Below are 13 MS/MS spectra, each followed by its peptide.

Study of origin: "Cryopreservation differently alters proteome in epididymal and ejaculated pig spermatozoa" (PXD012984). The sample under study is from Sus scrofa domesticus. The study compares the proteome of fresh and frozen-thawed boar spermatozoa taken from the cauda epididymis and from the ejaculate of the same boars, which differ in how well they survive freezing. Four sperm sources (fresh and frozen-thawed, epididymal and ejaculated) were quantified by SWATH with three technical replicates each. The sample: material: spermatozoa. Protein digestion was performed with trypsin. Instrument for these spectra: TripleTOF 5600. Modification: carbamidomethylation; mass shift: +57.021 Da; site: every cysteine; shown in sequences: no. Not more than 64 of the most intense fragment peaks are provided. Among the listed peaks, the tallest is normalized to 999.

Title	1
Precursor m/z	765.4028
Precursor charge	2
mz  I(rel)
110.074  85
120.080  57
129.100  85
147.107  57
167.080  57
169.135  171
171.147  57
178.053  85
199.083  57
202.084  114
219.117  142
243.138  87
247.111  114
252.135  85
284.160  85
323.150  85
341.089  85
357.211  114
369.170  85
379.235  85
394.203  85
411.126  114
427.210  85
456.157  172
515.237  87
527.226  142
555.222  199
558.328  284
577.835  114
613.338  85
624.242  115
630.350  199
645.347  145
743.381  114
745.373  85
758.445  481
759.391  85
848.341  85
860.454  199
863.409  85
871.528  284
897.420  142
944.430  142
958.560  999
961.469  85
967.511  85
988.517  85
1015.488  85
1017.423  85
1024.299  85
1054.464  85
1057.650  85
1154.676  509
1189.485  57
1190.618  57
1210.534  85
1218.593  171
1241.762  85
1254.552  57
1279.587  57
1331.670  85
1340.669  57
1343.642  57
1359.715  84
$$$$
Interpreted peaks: 558.328 y(5) | 645.347 y(6) | 758.445 y(7) | 871.528 y(8) | 958.560 y(9) | 1154.676 y(11) | 577.835 y(11)++ | 456.157 b(4)-NH3 | 555.222 b(5)-NH3 | 284.160 PVS internal
Interpretation: CSQPVSILSPNSLK, probability 90%

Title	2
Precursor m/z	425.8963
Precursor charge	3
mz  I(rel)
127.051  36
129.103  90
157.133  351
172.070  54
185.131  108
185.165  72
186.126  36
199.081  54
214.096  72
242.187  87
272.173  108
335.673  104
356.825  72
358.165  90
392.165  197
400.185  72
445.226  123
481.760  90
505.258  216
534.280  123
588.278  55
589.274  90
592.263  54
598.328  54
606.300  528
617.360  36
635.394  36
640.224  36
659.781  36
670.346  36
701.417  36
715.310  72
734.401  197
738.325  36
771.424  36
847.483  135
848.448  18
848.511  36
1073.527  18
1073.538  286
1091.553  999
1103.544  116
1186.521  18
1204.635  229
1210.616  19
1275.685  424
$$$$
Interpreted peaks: 392.165 y(3) | 505.258 y(4) | 606.300 y(5) | 734.401 y(6) | 847.483 y(7) | 481.760 y(8)++ | 1091.553 y(9) | 1204.635 y(10) | 185.131 b(2) | 771.424 b(7) | 589.274 y(5)-NH3 | 1073.538 y(9)-H2O | 157.133 a(2) | 242.187 LK internal
Interpretation: ALEDLKTLGCR, probability 99%

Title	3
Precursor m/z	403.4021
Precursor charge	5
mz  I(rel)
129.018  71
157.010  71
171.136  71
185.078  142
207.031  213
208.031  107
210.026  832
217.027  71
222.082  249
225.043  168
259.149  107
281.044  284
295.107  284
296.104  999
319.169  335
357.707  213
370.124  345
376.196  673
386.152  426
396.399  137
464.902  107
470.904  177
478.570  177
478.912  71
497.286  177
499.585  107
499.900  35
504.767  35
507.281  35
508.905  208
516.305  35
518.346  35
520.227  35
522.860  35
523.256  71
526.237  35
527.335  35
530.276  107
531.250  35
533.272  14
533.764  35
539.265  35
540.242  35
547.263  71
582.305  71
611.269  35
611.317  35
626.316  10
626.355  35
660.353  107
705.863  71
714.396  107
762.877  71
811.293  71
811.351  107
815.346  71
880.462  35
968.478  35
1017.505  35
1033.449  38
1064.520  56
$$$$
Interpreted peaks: 319.169 y(3) | 376.196 y(4) | 530.276 b(5) | 714.396 b(7) | 357.707 b(7)++ | 582.305 b(11)++ | 470.904 b(13)+++ | 508.905 b(14)+++ | 880.462 b(9)-H2O
Interpretation: VGHVHLAPSHQSCNLGSGR, probability 90%

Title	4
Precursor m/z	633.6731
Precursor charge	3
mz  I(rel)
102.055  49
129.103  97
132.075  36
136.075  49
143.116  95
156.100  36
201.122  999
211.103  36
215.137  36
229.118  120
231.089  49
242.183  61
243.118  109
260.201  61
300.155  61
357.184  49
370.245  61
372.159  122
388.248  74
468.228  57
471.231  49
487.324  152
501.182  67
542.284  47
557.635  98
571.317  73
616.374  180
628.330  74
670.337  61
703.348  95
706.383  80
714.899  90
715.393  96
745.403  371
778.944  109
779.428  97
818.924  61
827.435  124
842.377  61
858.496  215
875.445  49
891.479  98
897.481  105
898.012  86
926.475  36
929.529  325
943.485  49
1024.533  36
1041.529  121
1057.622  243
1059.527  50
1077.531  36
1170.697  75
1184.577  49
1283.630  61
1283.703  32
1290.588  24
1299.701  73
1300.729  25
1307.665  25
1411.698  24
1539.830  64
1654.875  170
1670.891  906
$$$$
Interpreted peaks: 260.201 y(2) | 388.248 y(3) | 487.324 y(4) | 616.374 y(5) | 745.403 y(6) | 858.496 y(7) | 929.529 y(8) | 1057.622 y(9) | 1170.697 y(10) | 714.899 y(12)++ | 778.944 y(13)++ | 1670.891 y(14) | 557.635 y(14)+++ | 229.118 b(2) | 842.377 b(7) | 1041.529 b(9) | 1283.630 b(11) | 129.103 y(1)-H2O | 242.183 y(2)-H2O | 370.245 y(3)-H2O | 706.383 y(12)-NH3++ | 1539.830 y(13)-NH3 | 827.435 y(14)-NH3++ | 201.122 a(2) | 102.055 imm. E
Interpretation: DINQEELKALEEVQLK, probability 99%

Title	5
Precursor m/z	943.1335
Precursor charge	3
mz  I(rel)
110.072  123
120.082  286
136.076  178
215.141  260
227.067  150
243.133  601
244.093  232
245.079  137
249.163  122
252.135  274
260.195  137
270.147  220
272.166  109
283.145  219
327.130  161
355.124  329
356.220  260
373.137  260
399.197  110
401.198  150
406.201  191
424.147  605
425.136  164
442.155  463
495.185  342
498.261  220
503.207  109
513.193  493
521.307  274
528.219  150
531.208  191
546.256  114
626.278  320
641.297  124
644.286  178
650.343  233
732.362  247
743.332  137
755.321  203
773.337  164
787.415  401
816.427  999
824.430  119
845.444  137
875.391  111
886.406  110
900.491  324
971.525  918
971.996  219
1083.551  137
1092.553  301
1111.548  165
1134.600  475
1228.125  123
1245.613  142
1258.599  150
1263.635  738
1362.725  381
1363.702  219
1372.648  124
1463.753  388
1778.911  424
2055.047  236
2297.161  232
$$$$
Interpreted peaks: 260.195 y(2) | 521.307 y(4) | 650.343 y(5) | 787.415 y(6) | 900.491 y(7) | 971.525 y(8) | 1134.600 y(9) | 1263.635 y(10) | 1362.725 y(11) | 1463.753 y(12) | 816.427 y(14)++ | 1778.911 y(15) | 2055.047 y(17) | 1092.553 y(18)++ | 2297.161 y(19) | 1228.125 y(21)++ | 245.079 b(2) | 373.137 b(3) | 531.208 b(5) | 644.286 b(6) | 773.337 b(7) | 886.406 b(8) | 1245.613 y(10)-H2O | 1083.551 y(18)-H2O++ | 227.067 b(2)-H2O | 355.124 b(3)-H2O | 442.155 b(4)-H2O | 513.193 b(5)-H2O | 626.278 b(6)-H2O | 755.321 b(7)-H2O | 503.207 a(5) | 243.133 LE internal | 244.093 DQ internal | 252.135 PAT-H2O internal | 270.147 PAT internal | 356.220 LEL internal | 528.219 HEFN internal | 110.072 imm. H | 120.082 imm. F | 136.076 imm. Y
Interpretation: EDQSALELYFPATVEYALHEFNLK, probability 99%

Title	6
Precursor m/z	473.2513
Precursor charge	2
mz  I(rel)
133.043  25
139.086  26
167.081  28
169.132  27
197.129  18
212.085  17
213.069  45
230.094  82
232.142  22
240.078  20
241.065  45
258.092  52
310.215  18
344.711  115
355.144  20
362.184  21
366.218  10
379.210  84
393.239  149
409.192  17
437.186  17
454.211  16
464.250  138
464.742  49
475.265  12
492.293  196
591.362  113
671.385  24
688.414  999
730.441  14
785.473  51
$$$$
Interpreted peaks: 232.142 y(2) | 379.210 y(3) | 492.293 y(4) | 591.362 y(5) | 688.414 y(6) | 344.711 y(6)++ | 785.473 y(7) | 393.239 y(7)++ | 258.092 b(2) | 355.144 b(3) | 454.211 b(4) | 362.184 y(3)-NH3 | 475.265 y(4)-NH3 | 671.385 y(6)-NH3 | 240.078 b(2)-H2O | 133.043 a(1) | 230.094 a(2) | 464.250 precursor-H2O++ | 464.742 precursor-NH3++ | 169.132 PV-CO internal | 197.129 PV internal | 310.215 PVI internal
Interpretation: CPPVIFGR, probability 99%

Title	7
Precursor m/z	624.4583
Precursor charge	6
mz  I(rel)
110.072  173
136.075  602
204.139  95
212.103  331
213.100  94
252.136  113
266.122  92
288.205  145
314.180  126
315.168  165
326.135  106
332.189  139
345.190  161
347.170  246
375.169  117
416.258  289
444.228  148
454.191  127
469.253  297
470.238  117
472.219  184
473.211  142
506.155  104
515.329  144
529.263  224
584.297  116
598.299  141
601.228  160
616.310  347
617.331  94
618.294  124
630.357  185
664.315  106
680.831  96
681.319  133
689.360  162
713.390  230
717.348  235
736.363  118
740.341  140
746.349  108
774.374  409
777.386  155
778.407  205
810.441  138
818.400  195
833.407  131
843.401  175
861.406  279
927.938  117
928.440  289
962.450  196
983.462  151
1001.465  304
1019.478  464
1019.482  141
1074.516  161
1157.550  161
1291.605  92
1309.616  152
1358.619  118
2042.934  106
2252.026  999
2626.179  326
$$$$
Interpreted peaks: 332.189 y(3) | 469.253 y(4) | 1074.516 y(9) | 1358.619 y(11) | 736.363 y(12)++ | 927.938 y(15)++ | 2252.026 y(19) | 2626.179 y(23) | 345.190 b(3) | 529.263 b(5) | 616.310 b(6) | 717.348 b(7) | 774.374 b(8) | 861.406 b(9) | 962.450 b(10) | 1019.478 b(11) | 664.315 b(15)++ | 314.180 y(3)-H2O | 315.168 y(3)-NH3 | 983.462 y(16)-H2O++ | 598.299 b(6)-H2O | 843.401 b(9)-H2O | 473.211 b(10)-NH3++ | 1001.465 b(11)-H2O | 1309.616 b(15)-H2O | 689.360 a(7) | 833.407 a(9) | 212.103 PN internal | 252.136 GPP internal | 375.169 YPN internal | 472.219 PPGGY internal | 110.072 imm. H | 136.075 imm. Y
Interpretation: TSRPSSTGSTGPPGGYPNGEGYYLHM[Oxidation]ESNKFHQGK, probability 99%

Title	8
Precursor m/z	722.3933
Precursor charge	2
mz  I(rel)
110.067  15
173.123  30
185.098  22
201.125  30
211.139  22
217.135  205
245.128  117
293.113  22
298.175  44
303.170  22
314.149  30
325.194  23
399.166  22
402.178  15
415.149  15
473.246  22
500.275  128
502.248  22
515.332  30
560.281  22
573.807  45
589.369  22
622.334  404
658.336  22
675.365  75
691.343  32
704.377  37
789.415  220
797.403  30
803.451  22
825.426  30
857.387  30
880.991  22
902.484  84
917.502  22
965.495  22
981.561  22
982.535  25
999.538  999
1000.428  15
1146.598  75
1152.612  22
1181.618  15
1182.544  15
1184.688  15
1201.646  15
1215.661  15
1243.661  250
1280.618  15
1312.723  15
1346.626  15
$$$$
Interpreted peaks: 515.332 y(4) | 675.365 y(5) | 789.415 y(6) | 902.484 y(7) | 999.538 y(8) | 500.275 y(8)++ | 1146.598 y(9) | 573.807 y(9)++ | 1243.661 y(10) | 622.334 y(10)++ | 201.125 b(2) | 298.175 b(3) | 658.336 y(5)-NH3 | 217.135 PF-CO internal | 245.128 PF internal | 402.178 CQL internal
Interpretation: SLPFPLNCQLVR, probability 99%

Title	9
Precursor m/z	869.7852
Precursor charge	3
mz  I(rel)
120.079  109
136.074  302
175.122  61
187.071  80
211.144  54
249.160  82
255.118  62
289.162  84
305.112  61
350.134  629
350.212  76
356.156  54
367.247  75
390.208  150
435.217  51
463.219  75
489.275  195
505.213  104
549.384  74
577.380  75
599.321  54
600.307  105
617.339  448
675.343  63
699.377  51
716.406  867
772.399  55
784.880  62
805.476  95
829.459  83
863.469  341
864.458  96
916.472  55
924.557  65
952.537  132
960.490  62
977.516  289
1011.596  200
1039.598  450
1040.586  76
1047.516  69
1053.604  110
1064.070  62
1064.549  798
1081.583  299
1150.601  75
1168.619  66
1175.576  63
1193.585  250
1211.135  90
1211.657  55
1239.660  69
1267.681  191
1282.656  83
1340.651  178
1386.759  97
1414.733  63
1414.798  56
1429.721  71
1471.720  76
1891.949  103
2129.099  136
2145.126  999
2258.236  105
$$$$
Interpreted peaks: 175.122 y(1) | 289.162 y(2) | 390.208 y(3) | 489.275 y(4) | 617.339 y(5) | 716.406 y(6) | 863.469 y(7) | 977.516 y(8) | 1064.549 y(9) | 1193.585 y(10) | 1340.651 y(11) | 1471.720 y(12) | 784.880 y(13)++ | 2145.126 y(18) | 2258.236 y(19) | 1211.135 y(20)++ | 187.071 b(2) | 350.134 b(3) | 463.219 b(4) | 829.459 b(7) | 1039.598 b(9) | 1267.681 b(11) | 1414.733 b(12) | 772.399 b(13)++ | 1891.949 b(16) | 599.321 y(5)-H2O | 600.307 y(5)-NH3 | 699.377 y(6)-NH3 | 960.490 y(8)-NH3 | 1047.516 y(9)-NH3 | 1175.576 y(10)-H2O | 1064.070 y(18)-H2O++ | 1011.596 a(9) | 1386.759 a(12) | 211.144 LP internal | 367.247 PLR internal | 505.213 PMFE internal | 577.380 PLRPL internal | 120.079 imm. F | 136.074 imm. Y
Interpretation: GEYLPLRPLPMFESNFVQVTNR, probability 99%

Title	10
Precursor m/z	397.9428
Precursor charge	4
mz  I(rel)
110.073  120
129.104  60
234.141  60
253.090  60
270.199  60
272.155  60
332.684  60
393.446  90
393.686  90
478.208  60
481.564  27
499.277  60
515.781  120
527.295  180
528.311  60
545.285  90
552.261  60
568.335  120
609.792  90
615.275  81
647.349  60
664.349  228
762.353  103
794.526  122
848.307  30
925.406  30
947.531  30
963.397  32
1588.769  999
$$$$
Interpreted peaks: 234.141 y(2) | 615.275 y(5) | 762.353 y(6) | 925.406 y(7) | 527.295 b(4) | 664.349 b(5) | 332.684 b(5)++ | 552.261 b(8)++ | 609.792 b(9)++ | 393.446 precursor-H2O++++ | 393.686 precursor-NH3++++ | 110.073 imm. H
Interpretation: RIEQHYFEDHSK, probability 99%

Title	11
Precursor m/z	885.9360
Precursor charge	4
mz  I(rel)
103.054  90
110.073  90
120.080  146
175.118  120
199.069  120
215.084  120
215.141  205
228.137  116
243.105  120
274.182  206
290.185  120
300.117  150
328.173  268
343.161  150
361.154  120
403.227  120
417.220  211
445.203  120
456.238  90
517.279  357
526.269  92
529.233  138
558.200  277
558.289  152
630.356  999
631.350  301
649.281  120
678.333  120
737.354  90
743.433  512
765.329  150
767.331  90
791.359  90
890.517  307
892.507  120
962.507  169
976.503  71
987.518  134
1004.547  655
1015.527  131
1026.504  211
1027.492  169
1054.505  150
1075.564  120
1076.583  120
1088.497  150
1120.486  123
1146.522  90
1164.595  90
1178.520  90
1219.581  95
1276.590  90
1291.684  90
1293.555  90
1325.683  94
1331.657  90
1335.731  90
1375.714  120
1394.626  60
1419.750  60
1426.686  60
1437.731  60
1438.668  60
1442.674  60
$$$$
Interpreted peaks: 175.118 y(1) | 403.227 y(3) | 517.279 y(4) | 630.356 y(5) | 743.433 y(6) | 890.517 y(7) | 1004.547 y(8) | 417.220 b(4) | 791.359 b(8) | 987.518 y(8)-NH3 | 737.354 y(12)-NH3++ | 215.084 b(2)-H2O | 328.173 b(3)-H2O | 1146.522 b(22)-NH3++ | 343.161 DIN internal | 558.200 PSEED internal | 110.073 imm. H | 120.080 imm. F
Interpretation: MTIAGTTDTPTDVTNHPIPSEEDINFILNEVR, probability 90%

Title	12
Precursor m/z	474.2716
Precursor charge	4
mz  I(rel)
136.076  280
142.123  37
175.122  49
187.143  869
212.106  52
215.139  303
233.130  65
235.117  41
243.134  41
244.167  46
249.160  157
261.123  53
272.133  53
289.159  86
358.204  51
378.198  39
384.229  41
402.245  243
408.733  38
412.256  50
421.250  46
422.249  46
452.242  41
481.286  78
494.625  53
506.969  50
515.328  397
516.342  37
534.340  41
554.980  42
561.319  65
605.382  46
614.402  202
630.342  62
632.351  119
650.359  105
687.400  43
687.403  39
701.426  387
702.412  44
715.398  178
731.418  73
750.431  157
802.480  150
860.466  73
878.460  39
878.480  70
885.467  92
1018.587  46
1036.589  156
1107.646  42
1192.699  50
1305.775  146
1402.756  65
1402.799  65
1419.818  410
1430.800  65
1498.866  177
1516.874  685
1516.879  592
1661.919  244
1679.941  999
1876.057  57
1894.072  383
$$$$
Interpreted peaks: 175.122 y(1) | 289.159 y(2) | 402.245 y(3) | 515.328 y(4) | 614.402 y(5) | 701.426 y(6) | 802.480 y(7) | 1036.589 y(9) | 1192.699 y(10) | 1305.775 y(11) | 1419.818 y(12) | 1516.874 y(13) | 1679.941 y(14) | 215.139 b(2) | 378.198 b(3) | 860.466 b(15)++ | 272.133 y(2)-NH3 | 1018.587 y(9)-H2O | 1402.799 y(12)-NH3 | 1498.866 y(13)-H2O | 750.431 y(13)-NH3++ | 1661.919 y(14)-H2O | 187.143 a(2) | 1894.072 precursor | 233.130 YP-CO internal | 235.117 PH internal | 261.123 YP internal | 481.286 PNLR internal | 715.398 PNLRPH internal | 136.076 imm. Y
Interpretation: TLYPNLRPHTSVLLNR, probability 99%

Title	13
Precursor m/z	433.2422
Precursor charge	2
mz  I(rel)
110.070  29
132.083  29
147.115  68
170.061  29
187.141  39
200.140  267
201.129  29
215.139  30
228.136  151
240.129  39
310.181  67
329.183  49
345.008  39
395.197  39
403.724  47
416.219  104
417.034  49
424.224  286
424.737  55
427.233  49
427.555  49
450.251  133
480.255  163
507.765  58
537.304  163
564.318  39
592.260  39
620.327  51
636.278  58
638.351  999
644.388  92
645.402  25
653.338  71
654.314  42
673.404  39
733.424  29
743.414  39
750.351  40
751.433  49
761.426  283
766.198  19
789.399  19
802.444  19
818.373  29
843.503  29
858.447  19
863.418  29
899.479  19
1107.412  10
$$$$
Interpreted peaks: 147.115 y(1) | 310.181 y(2) | 424.224 y(3) | 537.304 y(4) | 638.351 y(5) | 751.433 y(6) | 228.136 b(2) | 329.183 b(3) | 733.424 y(6)-H2O | 200.140 a(2) | 424.737 precursor-NH3++ | 215.139 LT internal
Interpretation: NLTINYK, probability 99%